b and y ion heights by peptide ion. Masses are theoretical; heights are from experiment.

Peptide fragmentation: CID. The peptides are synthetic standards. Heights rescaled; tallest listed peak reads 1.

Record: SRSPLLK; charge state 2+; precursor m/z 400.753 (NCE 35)
147.11[0.243] y1
214.62[0.009] b4++
244.14[0.038] b2
260.20[0.163] y2
271.16[0.026] b5++
279.19[0.009] y5++
327.70[0.035] b6++
331.17[0.034] b3
357.24[0.038] y6++
373.28[0.173] y3
428.23[0.010] b4
470.33[0.026] y4
541.31[0.497] b5
557.37[0.068] y5
654.39[1.000] b6
713.47[0.006] y6

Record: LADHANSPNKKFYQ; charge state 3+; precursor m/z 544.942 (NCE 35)
185.13[0.076] b2
219.11[0.001] b4++
254.63[0.001] b5++
293.16[0.019] y4++
300.16[0.070] b3
310.14[0.094] y2
355.17[0.017] b7++
357.20[0.011] y5++
403.69[0.007] b8++
414.22[0.011] y6++
437.21[0.080] b4
457.21[0.032] y3
460.71[0.010] b9++
462.75[0.229] y7++
506.27[0.072] y8++
563.29[0.066] y9++
585.30[0.098] y4
588.81[0.086] b11++
598.81[0.338] y10++
622.29[0.076] b6
662.34[0.084] b12++
667.34[0.534] y11++
709.33[0.232] b7
713.40[0.060] y5
724.85[1.000] y12++
743.88[0.969] b13++
760.37[0.670] y13++
806.38[0.003] b8
827.44[0.036] y6
920.42[0.037] b9
924.49[0.054] y7
1011.53[0.013] y8
1048.52[0.025] b10
1125.57[0.021] y9
1176.61[0.003] b11
1196.61[0.012] y10
1333.66[0.001] y11

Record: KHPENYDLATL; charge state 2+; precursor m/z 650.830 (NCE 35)
233.15[0.170] y2
266.16[0.113] b2
304.19[0.033] y3
363.21[0.003] b3
385.19[0.004] b6++
417.27[0.029] y4
492.26[0.058] b4
499.24[0.067] b8++
532.30[0.022] y5
534.76[0.387] b9++
585.28[1.000] b10++
606.30[0.103] b5
695.36[0.026] y6
769.36[0.067] b6
809.40[0.024] y7
884.39[0.111] b7
938.45[0.010] y8
997.47[0.198] b8
1035.50[0.318] y9
1068.51[0.640] b9
1169.56[0.035] b10
1172.56[0.049] y10

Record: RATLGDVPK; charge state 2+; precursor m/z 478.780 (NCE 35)
147.11[0.043] y1
228.15[0.005] b2
229.63[0.001] y4++
244.17[0.486] y2
250.15[0.001] b5++
258.14[0.001] y5++
307.67[0.006] b6++
329.19[0.003] b3
343.23[0.413] y3
357.20[0.008] b7++
405.73[0.010] b8++
442.28[0.012] b4
458.26[0.008] y4
499.30[0.009] b5
515.28[0.009] y5
614.33[1.000] b6
628.37[0.004] y6
713.39[0.908] b7
729.41[0.003] y7
800.45[0.014] y8
810.45[0.004] b8

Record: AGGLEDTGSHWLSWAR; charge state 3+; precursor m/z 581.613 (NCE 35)
175.12[0.013] y1
186.09[0.026] b3
246.16[0.025] y2
260.14[0.024] y4++
299.17[0.095] b4
409.72[0.020] y6++
428.21[0.069] b5
432.24[0.042] y3
463.20[0.067] b10++
478.25[0.063] y7++
519.27[0.166] y4
521.76[0.039] y8++
543.24[0.131] b6
550.28[0.201] y9++
556.24[0.095] b11++
600.80[0.207] y10++
612.79[0.092] b12++
632.35[0.077] y5
644.29[0.057] b7
656.30[0.046] b13++
658.31[0.514] y11++
701.31[0.041] b8
722.83[1.000] y12++
749.34[0.026] b14++
779.38[0.162] y13++
784.86[0.041] b15++
788.34[0.027] b9
807.89[0.702] y14++
818.43[0.049] y6
836.40[0.313] y15++
925.40[0.032] b10
955.49[0.008] y7
1042.52[0.003] y8
1111.48[0.008] b11
1224.56[0.002] b12

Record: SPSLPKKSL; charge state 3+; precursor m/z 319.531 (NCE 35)
132.10[0.005] y1
174.12[0.005] y3++
185.09[0.092] b2
219.13[0.011] y2
238.17[0.001] y4++
272.12[0.004] b3
286.69[0.074] y5++
305.68[0.009] b6++
343.23[0.024] y6++
347.23[0.011] y3
369.73[0.033] b7++
385.21[0.009] b4
386.75[0.638] y7++
413.25[0.074] b8++
435.28[1.000] y8++
475.32[0.006] y4
482.26[0.001] b5
572.38[0.071] y5
610.36[0.001] b6
685.46[0.002] y6
772.49[0.001] y7

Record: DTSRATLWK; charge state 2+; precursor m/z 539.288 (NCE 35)
217.08[0.003] b2
230.61[0.002] b4++
274.17[0.001] y4++
304.11[0.002] b3
333.19[0.166] y2
373.20[0.009] b7++
387.73[0.006] y6++
431.25[0.036] y7++
446.28[0.040] y3
460.22[0.062] b4
466.24[0.042] b8++
481.77[1.000] y8++
531.25[0.208] b5
547.32[0.006] y4
618.36[0.031] y5
632.30[0.061] b6
745.38[0.548] b7
774.46[0.005] y6
861.49[0.021] y7
931.46[0.561] b8
962.54[0.002] y8

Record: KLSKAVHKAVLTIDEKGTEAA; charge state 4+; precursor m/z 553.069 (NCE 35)
161.09[0.008] y2
229.16[0.002] b4++
242.19[0.003] b2
255.50[0.001] b7+++
290.13[0.003] y3
298.20[0.001] b8+++
314.21[0.002] b6++
321.87[0.002] b9+++
329.22[0.006] b3
353.17[0.002] y7++
354.90[0.001] b10+++
382.74[0.006] b7++
391.18[0.002] y4
392.59[0.009] b11+++
410.69[0.017] y8++
426.27[0.040] b12+++
446.79[0.005] b8++
448.20[0.014] y5
457.31[0.007] b4
463.97[0.210] b13+++
467.23[0.022] y9++
482.31[0.010] b9++
502.31[0.088] b14+++
517.75[0.251] y10++
528.29[0.017] y15+++
528.35[0.017] b5
531.84[0.050] b10++
545.33[0.033] b15+++
574.30[0.014] y11++
576.30[0.023] y6
584.99[0.004] y17+++
588.02[0.048] b16+++
588.38[0.048] b11++
607.03[0.012] b17+++
627.42[0.013] b6
627.69[0.013] y18+++
638.91[0.059] b12++
640.71[0.045] b18+++
656.70[0.007] y19+++
659.35[0.009] y13++
683.73[0.158] b19+++
694.39[0.018] y20+++
695.45[0.061] b13++
705.34[0.025] y7
707.41[1.000] b20+++
723.40[0.003] y14++
752.96[0.027] b14++
764.48[0.015] b7
791.93[0.002] y15++
817.49[0.022] b15++
820.37[0.085] y8
841.46[0.002] y16++
876.98[0.001] y17++
881.53[0.003] b16++
892.57[0.001] b8
910.04[0.001] b17++
933.45[0.014] y9
941.03[0.002] y18++
963.61[0.001] b9
984.54[0.001] y19++
1025.09[0.001] b19++
1034.50[0.001] y10
1041.08[0.001] y20++
1060.61[0.001] b20++
1147.58[0.001] y11
1246.65[0.001] y12

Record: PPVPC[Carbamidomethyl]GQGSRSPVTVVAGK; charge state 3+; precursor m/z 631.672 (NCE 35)
195.11[0.015] b2
204.13[0.028] y2
237.16[0.008] y5++
275.17[0.117] y3
294.18[0.116] b3
337.22[0.024] y7++
374.24[0.095] y4
391.23[0.059] b4
429.26[0.120] y9++
473.31[0.165] y5
507.31[0.083] y10++
518.75[0.149] b10++
550.82[1.000] y11++
551.26[1.000] b5
562.27[0.086] b11++
574.36[0.371] y6
579.34[0.117] y12++
608.29[0.298] b6
610.80[0.545] b12++
643.36[0.098] y13++
660.33[0.154] b13++
671.88[0.113] y14++
673.42[0.079] y7
710.85[0.134] b14++
736.34[0.100] b7
751.89[0.227] y15++
760.39[0.471] b15++
770.48[0.166] y8
793.37[0.146] b8
800.42[0.974] y16++
809.92[0.443] b16++
845.44[0.399] b17++
849.95[0.260] y17++
857.51[0.122] y9
873.95[0.219] b18++
898.48[0.581] y18++
1013.61[0.019] y10
1036.50[0.018] b10
1123.53[0.013] b11
1157.66[0.006] y12
1220.58[0.004] b12
1342.74[0.003] y14
1502.77[0.008] y15

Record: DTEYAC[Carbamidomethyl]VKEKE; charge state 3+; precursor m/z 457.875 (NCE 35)
148.06[0.051] y1
203.10[0.013] y3++
217.08[0.095] b2
267.15[0.012] y4++
276.16[0.026] y2
316.68[0.009] y5++
346.12[0.031] b3
396.70[0.030] y6++
405.20[0.053] y3
432.22[0.242] y7++
484.21[0.014] b8++
509.19[0.027] b4
513.75[0.491] y8++
533.29[0.033] y4
578.27[1.000] y9++
580.22[0.025] b5
612.78[0.080] b10++
628.79[0.012] y10++
632.36[0.006] y5
740.26[0.002] b6
792.39[0.004] y6
839.32[0.001] b7
863.43[0.003] y7
1096.46[0.001] b9

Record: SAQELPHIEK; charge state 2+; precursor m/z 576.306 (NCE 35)
276.16[0.052] y2
287.14[0.039] b3
312.18[0.022] y5++
368.72[0.003] y6++
382.19[0.014] b7++
389.24[0.061] y3
416.18[0.151] b4
433.24[0.004] y7++
438.73[0.004] b8++
497.27[0.352] y8++
526.30[0.046] y4
529.26[0.225] b5
532.79[0.069] y9++
623.35[1.000] y5
626.31[0.020] b6
736.44[0.293] y6
763.37[0.064] b7
865.48[0.323] y7
876.46[0.138] b8
993.54[0.063] y8
1005.50[0.095] b9

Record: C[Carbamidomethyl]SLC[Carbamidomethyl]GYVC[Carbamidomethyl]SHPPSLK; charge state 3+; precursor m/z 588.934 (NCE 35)
174.12[0.001] y3++
222.64[0.001] y4++
248.07[0.082] b2
260.20[0.018] y2
271.17[0.006] y5++
347.23[0.010] y3
361.15[0.155] b3
383.22[0.024] y7++
444.28[0.011] y4
463.23[0.105] y8++
512.77[0.147] y9++
521.18[0.049] b4
541.33[0.223] y5
578.21[0.093] b5
594.30[0.016] y10++
612.73[0.048] b10++
622.81[0.646] y11++
661.26[0.035] b11++
678.39[0.037] y6
702.82[1.000] y12++
741.27[0.035] b6
753.30[0.028] b13++
759.37[0.851] y13++
765.43[0.045] y7
802.88[0.157] y14++
809.84[0.019] b14++
840.34[0.024] b7
925.46[0.042] y8
1024.52[0.010] y9
1187.59[0.002] y10
1224.46[0.001] b10
1244.61[0.002] y11

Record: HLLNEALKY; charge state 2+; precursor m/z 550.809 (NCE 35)
182.08[0.027] y1
251.15[0.277] b2
304.16[0.006] b5++
310.18[0.194] y2
312.17[0.001] y5++
339.68[0.013] b6++
364.23[0.031] b3
369.20[0.001] y6++
396.22[0.006] b7++
423.26[0.042] y3
460.27[0.028] b8++
478.28[0.021] b4
482.28[0.003] y8++
494.30[0.062] y4
607.32[0.099] b5
623.34[0.012] y5
678.36[0.248] b6
737.38[0.080] y6
791.44[1.000] b7
850.47[0.433] y7
919.54[0.086] b8
963.55[0.109] y8